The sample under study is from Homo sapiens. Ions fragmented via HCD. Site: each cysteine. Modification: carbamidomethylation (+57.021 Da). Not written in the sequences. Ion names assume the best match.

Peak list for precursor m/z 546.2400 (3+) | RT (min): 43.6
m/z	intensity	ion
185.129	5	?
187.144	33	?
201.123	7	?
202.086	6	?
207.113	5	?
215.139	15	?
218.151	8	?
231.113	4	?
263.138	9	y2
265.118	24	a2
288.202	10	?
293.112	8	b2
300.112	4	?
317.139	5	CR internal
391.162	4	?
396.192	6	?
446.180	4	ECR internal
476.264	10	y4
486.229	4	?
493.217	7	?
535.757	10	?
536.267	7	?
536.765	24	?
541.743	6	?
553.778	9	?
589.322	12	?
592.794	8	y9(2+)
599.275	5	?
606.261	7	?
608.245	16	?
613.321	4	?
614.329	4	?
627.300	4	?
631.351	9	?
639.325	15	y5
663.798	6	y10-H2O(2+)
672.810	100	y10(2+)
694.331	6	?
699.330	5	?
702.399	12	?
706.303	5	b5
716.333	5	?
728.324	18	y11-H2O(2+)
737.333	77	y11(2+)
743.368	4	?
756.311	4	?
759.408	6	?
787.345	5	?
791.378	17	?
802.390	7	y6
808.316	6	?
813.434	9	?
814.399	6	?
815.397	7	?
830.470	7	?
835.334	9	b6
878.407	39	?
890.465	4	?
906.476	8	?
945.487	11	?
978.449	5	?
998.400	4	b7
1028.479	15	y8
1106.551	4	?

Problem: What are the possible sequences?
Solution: YECRPEYYGRPF
Confidence in the match: fairly confident

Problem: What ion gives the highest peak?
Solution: For m/z 672.810, the assignment is y10(2+): the last 10 residues (CRPEYYGRPF), charge 2+.